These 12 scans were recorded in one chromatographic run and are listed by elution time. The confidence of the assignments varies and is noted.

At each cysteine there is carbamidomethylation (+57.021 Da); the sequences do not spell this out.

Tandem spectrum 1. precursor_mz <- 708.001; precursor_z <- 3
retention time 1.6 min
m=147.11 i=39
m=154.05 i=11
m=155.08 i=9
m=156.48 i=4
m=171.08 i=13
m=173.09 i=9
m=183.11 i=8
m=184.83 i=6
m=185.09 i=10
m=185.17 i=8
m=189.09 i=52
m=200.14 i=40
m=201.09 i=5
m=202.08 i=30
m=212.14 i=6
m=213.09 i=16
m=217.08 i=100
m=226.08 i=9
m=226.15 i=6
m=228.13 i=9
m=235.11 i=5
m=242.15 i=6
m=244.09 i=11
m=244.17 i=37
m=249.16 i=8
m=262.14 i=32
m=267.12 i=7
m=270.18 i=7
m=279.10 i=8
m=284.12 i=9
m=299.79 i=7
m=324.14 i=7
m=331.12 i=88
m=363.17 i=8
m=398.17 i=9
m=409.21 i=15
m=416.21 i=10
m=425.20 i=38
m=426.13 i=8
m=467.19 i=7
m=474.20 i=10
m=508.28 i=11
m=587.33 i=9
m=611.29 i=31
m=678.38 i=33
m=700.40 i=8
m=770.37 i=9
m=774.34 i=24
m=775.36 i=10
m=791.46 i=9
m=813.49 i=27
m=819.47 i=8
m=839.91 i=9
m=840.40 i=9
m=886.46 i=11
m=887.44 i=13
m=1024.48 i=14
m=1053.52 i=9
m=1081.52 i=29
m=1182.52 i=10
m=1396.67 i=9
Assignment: SENLPDANSLGHIYWYDK [confident, 99%]
Mods: none
Cleavages seen: 11 of 17
Fragment matches:
* 147.11 = y1
* 185.09 = internal PD-CO
* 189.09 = a2
* 200.14 = internal NL-CO
* 202.08 = internal NS
* 213.09 = internal PD
* 217.08 = b2
* 226.08 = internal EN-H2O
* 228.13 = internal NL
* 244.09 = internal EN
* 262.14 = y2
* 279.10 = internal YD
* 284.12 = internal PDA
* 331.12 = b3
* 398.17 = internal PDAN
* 425.20 = y3
* 611.29 = y4
* 774.34 = y5
* 839.91 = y14^2
* 840.40 = b15-H2O^2
* 887.44 = y6
* 1024.48 = y7
* 1081.52 = y8

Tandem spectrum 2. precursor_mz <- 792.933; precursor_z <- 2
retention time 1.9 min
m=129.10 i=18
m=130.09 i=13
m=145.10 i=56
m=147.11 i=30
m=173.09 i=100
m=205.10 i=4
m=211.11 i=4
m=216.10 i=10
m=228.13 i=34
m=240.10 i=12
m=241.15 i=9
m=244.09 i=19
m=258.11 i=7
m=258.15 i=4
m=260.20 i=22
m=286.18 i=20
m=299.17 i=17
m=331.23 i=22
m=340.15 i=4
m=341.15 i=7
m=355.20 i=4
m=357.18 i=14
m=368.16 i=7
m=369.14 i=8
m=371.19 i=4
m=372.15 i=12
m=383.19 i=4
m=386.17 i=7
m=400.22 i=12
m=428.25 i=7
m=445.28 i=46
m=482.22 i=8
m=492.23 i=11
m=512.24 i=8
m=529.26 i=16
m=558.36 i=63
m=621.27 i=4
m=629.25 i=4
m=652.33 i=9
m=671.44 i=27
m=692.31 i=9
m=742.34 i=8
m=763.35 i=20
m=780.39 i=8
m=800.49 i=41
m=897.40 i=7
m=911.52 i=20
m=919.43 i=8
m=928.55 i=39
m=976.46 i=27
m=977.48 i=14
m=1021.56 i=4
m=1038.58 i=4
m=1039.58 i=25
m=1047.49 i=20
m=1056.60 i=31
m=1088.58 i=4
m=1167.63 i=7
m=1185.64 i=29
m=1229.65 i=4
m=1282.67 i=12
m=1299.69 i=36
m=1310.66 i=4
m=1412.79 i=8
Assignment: TALNEQQEILNALK [confident, 99%]
Mods: none
Cleavages seen: 12 of 13
Species: Helicobacter pylori
Fragment matches:
* 129.10 = y1-H2O
* 130.09 = y1-NH3
* 145.10 = a2
* 147.11 = y1
* 173.09 = b2
* 216.10 = internal NE-CO
* 228.13 = internal LN
* 240.10 = internal EQ-H2O
* 244.09 = internal NE
* 258.11 = internal EQ
* 260.20 = y2
* 286.18 = b3
* 299.17 = internal ALN
* 331.23 = y3
* 357.18 = internal LNE
* 368.16 = internal EQQ-H2O
* 371.19 = internal QEI
* 372.15 = internal NEQ
* 383.19 = b4-NH3
* 386.17 = internal EQQ
* 400.22 = b4
* 428.25 = y4-NH3
* 445.28 = y4
* 512.24 = b5-NH3
* 529.26 = b5
* 558.36 = y5
* 671.44 = y6
* 800.49 = y7
* 897.40 = b8-NH3
* 911.52 = y8-NH3
* 928.55 = y8
* 1038.58 = y9-H2O
* 1039.58 = y9-NH3
* 1056.60 = y9
* 1167.63 = y10-H2O
* 1185.64 = y10
* 1282.67 = y11-NH3
* 1299.69 = y11

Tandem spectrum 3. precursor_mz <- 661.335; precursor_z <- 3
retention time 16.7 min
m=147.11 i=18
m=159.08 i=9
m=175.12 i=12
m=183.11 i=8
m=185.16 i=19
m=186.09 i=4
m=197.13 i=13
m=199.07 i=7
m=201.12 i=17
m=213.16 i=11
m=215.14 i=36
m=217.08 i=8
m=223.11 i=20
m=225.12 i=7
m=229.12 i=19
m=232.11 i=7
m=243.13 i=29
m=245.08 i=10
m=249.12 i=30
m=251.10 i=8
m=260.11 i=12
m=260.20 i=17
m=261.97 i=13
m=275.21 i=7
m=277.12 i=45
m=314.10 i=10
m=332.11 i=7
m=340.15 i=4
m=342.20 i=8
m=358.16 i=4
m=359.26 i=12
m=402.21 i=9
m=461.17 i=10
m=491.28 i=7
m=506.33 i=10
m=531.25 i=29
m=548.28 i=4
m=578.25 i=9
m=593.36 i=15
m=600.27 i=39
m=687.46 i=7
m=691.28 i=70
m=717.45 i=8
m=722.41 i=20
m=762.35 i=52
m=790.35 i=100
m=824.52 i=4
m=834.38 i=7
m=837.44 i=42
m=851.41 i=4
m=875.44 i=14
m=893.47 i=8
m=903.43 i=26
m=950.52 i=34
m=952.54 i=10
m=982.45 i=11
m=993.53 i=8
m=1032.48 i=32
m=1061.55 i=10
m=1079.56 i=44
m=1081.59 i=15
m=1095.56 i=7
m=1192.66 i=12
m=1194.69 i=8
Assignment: RSASECVIEIDESFVLK [confident, 99%]
Mods: only the fixed ones
Cleavages seen: 13 of 16
Species: Helicobacter pylori
Fragment matches:
* 147.11 = y1
* 159.08 = internal SA
* 185.16 = internal VI-CO
* 199.07 = internal SE-H2O
* 201.12 = internal ID-CO
* 213.16 = internal VI
* 215.14 = internal IE-CO
* 217.08 = internal SE
* 225.12 = internal IE-H2O
* 229.12 = internal ID
* 232.11 = internal CV-CO
* 243.13 = internal IE
* 245.08 = internal DE
* 260.11 = internal CV
* 260.20 = y2
* 314.10 = internal DES-H2O
* 332.11 = internal DES
* 340.15 = internal EID-H2O
* 342.20 = internal VIE
* 358.16 = internal EID
* 359.26 = y3
* 402.21 = b4
* 506.33 = y4
* 531.25 = b5
* 593.36 = y5
* 691.28 = b6
* 722.41 = y6
* 762.35 = a7
* 790.35 = b7
* 837.44 = y7
* 875.44 = a8
* 903.43 = b8
* 950.52 = y8
* 1032.48 = b9
* 1061.55 = y9-H2O
* 1079.56 = y9
* 1192.66 = y10

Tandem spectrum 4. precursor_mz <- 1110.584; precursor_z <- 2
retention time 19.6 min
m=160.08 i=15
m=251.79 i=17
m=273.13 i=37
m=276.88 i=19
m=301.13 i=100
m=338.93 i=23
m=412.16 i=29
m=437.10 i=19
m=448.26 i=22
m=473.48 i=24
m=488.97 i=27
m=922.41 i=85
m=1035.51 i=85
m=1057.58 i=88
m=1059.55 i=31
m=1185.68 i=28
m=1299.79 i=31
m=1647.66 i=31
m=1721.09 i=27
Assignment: HYETMFILKPTLVEEEIK [tentative, 60%]; or something else [tentative, 40%]
Fragment matches:
* 273.13 = a2
* 301.13 = b2
* 412.16 = b3-H2O
* 922.41 = b7
* 1035.51 = b8
* 1057.58 = y9
* 1185.68 = y10

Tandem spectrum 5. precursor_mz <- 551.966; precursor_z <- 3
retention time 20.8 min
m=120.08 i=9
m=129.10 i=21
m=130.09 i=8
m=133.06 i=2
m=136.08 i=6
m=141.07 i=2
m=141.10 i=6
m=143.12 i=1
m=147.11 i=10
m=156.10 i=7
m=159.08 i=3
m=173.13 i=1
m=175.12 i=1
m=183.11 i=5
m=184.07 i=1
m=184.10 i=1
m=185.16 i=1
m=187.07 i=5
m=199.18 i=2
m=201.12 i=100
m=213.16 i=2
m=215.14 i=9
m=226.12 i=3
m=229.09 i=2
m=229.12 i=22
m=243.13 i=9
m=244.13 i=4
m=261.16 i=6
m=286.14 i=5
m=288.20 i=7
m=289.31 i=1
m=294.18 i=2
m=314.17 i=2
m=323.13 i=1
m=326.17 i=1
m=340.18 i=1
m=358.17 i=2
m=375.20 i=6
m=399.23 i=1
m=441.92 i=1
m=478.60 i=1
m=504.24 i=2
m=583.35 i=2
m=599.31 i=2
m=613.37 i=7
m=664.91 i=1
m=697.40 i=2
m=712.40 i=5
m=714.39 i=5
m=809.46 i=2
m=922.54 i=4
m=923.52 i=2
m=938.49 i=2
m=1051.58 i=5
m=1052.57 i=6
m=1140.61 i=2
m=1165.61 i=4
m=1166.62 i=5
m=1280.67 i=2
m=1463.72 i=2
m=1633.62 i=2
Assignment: DILEALREPLENNK [fairly confident, 90%]
Mods: none
Cleavages seen: 5 of 13
Fragment matches:
* 129.10 = y1-H2O
* 130.09 = y1-NH3
* 147.11 = y1
* 201.12 = a2
* 215.14 = internal LE-CO
* 229.09 = internal NN
* 229.12 = b2
* 243.13 = internal LE
* 244.13 = y2-NH3
* 261.16 = y2
* 314.17 = internal LEA
* 340.18 = internal EPL
* 358.17 = y3-NH3
* 375.20 = y3
* 504.24 = y4
* 599.31 = y5-H2O
* 1166.62 = y10-NH3

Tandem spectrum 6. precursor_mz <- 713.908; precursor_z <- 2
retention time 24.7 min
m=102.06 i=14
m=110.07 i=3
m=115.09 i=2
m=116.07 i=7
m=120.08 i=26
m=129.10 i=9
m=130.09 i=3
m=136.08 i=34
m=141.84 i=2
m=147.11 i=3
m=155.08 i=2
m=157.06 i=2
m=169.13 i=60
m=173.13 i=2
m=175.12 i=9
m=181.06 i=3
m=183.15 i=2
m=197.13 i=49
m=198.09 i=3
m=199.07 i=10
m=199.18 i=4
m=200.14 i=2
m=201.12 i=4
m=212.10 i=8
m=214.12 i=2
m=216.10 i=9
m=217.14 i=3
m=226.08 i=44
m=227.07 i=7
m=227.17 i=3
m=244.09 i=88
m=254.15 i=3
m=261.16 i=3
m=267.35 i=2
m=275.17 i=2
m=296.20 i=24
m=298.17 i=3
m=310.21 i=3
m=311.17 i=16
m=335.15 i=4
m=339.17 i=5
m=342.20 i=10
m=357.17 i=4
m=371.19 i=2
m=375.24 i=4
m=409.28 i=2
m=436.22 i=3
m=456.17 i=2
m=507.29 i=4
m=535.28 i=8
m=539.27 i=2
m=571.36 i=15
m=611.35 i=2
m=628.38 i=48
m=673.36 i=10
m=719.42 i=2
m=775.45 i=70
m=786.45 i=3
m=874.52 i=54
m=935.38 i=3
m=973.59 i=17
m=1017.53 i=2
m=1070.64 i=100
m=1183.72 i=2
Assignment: ENLPVVFGPVLSR [confident, 99%]
Mods: none
Cleavages seen: 9 of 12
Fragment matches:
* 102.06 = a1
* 120.08 = imm(F)
* 155.08 = internal GP
* 169.13 = internal PV-CO
* 173.13 = internal LS-CO
* 175.12 = y1
* 197.13 = internal PV
* 201.12 = internal LS
* 216.10 = a2
* 226.08 = b2-H2O
* 227.07 = b2-NH3
* 244.09 = b2
* 254.15 = internal GPV
* 296.20 = internal PVV
* 310.21 = internal LPV
* 339.17 = b3-H2O
* 357.17 = b3
* 375.24 = y3
* 409.28 = internal LPVV
* 436.22 = b4-H2O
* 535.28 = b5-H2O
* 571.36 = y5
* 611.35 = y6-NH3
* 628.38 = y6
* 775.45 = y7
* 874.52 = y8
* 973.59 = y9
* 1070.64 = y10
* 1183.72 = y11

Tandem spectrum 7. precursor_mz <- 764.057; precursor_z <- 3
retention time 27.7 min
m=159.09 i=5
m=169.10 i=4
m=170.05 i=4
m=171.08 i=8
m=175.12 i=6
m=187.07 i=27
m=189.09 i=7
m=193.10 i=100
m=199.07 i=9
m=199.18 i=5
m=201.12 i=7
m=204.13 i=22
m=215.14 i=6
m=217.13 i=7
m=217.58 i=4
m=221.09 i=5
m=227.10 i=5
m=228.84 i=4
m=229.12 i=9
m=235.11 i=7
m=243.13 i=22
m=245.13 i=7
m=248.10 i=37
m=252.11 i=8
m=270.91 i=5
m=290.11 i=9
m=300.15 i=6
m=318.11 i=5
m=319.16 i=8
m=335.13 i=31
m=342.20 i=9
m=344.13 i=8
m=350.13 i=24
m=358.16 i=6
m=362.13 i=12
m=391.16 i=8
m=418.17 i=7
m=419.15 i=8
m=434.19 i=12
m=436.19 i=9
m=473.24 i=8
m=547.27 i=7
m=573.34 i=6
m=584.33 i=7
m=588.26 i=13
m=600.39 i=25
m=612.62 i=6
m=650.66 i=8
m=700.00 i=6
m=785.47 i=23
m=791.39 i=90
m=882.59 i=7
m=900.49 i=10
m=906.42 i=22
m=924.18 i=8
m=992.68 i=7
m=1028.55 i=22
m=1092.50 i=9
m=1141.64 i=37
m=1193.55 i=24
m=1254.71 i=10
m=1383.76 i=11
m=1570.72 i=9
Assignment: ESYGELEVEILQDNAPSIRK [fairly confident, 90%]
Mods: none
Cleavages seen: 7 of 19
Species: Helicobacter pylori
Fragment matches:
* 189.09 = a2
* 199.07 = b2-H2O
* 300.15 = internal GEL
* 342.20 = internal LEV
* 350.13 = internal YGE
* 358.16 = internal EVE
* 362.13 = b3-H2O
* 419.15 = b4-H2O
* 600.39 = y5
* 785.47 = y7
* 900.49 = y8
* 1028.55 = y9
* 1141.64 = y10
* 1254.71 = y11
* 1383.76 = y12

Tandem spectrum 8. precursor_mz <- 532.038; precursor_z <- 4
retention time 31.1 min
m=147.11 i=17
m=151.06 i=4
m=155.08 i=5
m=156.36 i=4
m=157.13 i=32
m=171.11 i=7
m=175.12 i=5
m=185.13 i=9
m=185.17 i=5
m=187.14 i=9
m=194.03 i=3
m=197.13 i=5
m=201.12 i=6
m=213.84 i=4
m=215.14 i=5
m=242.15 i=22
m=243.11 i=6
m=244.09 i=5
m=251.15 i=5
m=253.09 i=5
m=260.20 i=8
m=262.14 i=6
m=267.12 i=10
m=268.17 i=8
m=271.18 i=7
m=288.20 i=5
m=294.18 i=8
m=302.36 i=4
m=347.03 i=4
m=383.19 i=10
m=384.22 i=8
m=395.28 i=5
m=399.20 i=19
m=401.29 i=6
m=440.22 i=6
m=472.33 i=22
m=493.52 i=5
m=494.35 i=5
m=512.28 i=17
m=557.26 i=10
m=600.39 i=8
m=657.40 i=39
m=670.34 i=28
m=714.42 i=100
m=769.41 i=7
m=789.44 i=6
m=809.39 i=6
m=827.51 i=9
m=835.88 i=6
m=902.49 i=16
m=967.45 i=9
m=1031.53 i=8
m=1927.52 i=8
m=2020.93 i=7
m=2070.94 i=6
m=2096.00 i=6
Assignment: KTPGLDGAGIALENYLLHDK [fairly confident, 90%]
Mods: none
Cleavages seen: 7 of 19
Species: Helicobacter pylori
Fragment matches:
* 147.11 = y1
* 262.14 = y2
* 384.22 = b4
* 399.20 = y3
* 512.28 = y4
* 902.49 = y7
* 1031.53 = y8

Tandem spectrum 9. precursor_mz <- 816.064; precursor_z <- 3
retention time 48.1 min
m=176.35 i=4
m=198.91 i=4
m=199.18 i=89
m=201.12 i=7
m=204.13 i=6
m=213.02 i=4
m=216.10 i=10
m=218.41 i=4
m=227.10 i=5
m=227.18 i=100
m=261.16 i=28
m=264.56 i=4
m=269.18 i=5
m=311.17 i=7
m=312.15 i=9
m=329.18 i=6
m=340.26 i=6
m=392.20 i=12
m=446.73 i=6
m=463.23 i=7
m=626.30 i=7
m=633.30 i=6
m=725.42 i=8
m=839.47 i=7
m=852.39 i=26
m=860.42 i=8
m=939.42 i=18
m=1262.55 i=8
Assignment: ILISQGICDALDHASPEYAMGGK [fairly confident, 90%]
Mods: only the fixed ones
Cleavages seen: 10 of 22
Fragment matches:
* 199.18 = a2
* 201.12 = internal IS
* 204.13 = y2
* 216.10 = internal SQ
* 227.10 = internal PE
* 227.18 = b2
* 261.16 = y3
* 311.17 = internal ISQ-H2O
* 329.18 = internal ISQ
* 340.26 = b3
* 392.20 = y4
* 463.23 = y5
* 626.30 = y6
* 852.39 = y8
* 939.42 = y9
* 1262.55 = y12

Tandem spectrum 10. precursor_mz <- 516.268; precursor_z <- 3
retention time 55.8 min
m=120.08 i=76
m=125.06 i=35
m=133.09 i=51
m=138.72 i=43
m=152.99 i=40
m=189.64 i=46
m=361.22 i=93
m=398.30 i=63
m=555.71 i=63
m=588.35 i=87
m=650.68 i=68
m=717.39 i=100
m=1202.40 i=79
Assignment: TNEIQIMENLVSR [fairly confident, 90%]
Mods: none
Cleavages seen: 3 of 12
Species: Helicobacter pylori
Fragment matches:
* 361.22 = y3
* 588.35 = y5
* 717.39 = y6

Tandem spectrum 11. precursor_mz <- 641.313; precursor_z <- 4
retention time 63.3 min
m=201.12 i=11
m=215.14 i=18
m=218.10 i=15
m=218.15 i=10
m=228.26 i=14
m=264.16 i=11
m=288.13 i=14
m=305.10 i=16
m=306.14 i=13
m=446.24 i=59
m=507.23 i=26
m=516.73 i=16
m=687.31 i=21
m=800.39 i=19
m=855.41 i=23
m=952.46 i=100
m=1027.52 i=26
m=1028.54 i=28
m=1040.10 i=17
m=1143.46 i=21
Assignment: SFVHESLLNMFSAFPSNAHPMAK [fairly confident, 90%]
Mods: none
Cleavages seen: 7 of 22
Species: Helicobacter pylori
Fragment matches:
* 201.12 = y2-NH3
* 218.15 = y2
* 288.13 = internal FSA-H2O
* 306.14 = internal FSA
* 446.24 = y4
* 507.23 = internal PSNAH
* 687.31 = b6
* 800.39 = b7
* 855.41 = y8
* 952.46 = y9
* 1027.52 = b9
* 1028.54 = b9 isotope

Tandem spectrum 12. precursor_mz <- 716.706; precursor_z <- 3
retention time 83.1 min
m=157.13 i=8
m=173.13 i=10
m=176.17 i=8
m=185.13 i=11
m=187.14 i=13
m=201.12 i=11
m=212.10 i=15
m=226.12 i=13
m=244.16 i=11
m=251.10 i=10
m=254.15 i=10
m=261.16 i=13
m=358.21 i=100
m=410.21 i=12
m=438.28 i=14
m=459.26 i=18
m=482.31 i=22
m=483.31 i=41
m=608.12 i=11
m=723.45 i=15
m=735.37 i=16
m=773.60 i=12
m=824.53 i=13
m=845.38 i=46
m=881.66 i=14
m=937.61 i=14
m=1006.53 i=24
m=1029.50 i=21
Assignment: QIQGMSAELAIASLEFTPNK [fairly confident, 90%]
Mods: none
Cleavages seen: 7 of 19
Species: Helicobacter pylori
Fragment matches:
* 157.13 = internal LA-CO
* 173.13 = internal SL-CO
* 185.13 = internal LA
* 201.12 = internal SL
* 212.10 = internal PN
* 261.16 = y2
* 358.21 = y3
* 410.21 = b4-NH3
* 459.26 = y4
* 735.37 = y6
* 845.38 = b8
* 1006.53 = y9
* 1029.50 = b10

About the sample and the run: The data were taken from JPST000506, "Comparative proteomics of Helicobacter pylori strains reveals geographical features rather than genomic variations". Experimental condition: organism: Helicobacter pylori. Proteins were proteolysed with trypsin.